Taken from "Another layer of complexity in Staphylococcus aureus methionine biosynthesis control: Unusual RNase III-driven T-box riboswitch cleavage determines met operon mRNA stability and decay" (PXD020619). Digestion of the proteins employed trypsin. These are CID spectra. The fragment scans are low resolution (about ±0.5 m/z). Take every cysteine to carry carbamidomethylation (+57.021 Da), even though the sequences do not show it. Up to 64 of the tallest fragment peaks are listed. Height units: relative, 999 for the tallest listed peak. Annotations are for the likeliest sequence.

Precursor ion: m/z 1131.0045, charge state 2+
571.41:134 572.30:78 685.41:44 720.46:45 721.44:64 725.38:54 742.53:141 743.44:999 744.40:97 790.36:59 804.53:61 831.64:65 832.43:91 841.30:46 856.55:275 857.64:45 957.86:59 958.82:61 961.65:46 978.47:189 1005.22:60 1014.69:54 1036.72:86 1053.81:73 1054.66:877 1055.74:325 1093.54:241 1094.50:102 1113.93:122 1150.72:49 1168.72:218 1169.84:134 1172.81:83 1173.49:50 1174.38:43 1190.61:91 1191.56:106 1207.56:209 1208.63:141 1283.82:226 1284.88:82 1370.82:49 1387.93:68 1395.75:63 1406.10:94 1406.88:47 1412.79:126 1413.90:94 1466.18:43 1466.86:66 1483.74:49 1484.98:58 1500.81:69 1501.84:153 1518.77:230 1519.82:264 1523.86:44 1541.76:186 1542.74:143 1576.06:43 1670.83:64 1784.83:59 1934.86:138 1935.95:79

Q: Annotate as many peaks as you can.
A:
571.41 y5+
743.44 y7+ +GD
856.55 y8+ +I
1054.66 y10+ +PT
1168.72 y11+ +N
1283.82 y12+ +D
1412.79 y13+ +E
1541.76 y14+ +E
1670.83 y15+ +E
1784.83 y16+ +N
720.46 b6+
978.47 b8+ +EE
1093.54 b9+ +D
1207.56 b10+ +N
1518.77 b13+ +PTI
1934.86 b17+
725.38 y7-H2O+
1036.72 y10-H2O+
1150.72 y11-H2O+
1395.75 y13-NH3+
1523.86 y14-H2O+
1005.22 y18-H2O++
832.43 b7-NH3+
1190.61 b10-NH3+
1500.81 b13-H2O+
744.40 y7+ M+1
857.64 y8+ M+1
1055.74 y10+ M+1
1094.50 b9+ M+1
1169.84 y11+ M+1
1208.63 b10+ M+1
1284.88 y12+ M+1
1413.90 y13+ M+1
1519.82 b13+ M+1
1542.74 y14+ M+1
1935.95 b17+ M+1

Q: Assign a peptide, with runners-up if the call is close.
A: AYLENEEEDNPTIGDMIGDK(+8.01)
ID confidence: very high

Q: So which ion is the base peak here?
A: The peak at m/z 743.44 belongs to y7+, i.e. the last 7 residues (GDMIGDK), charge 1+.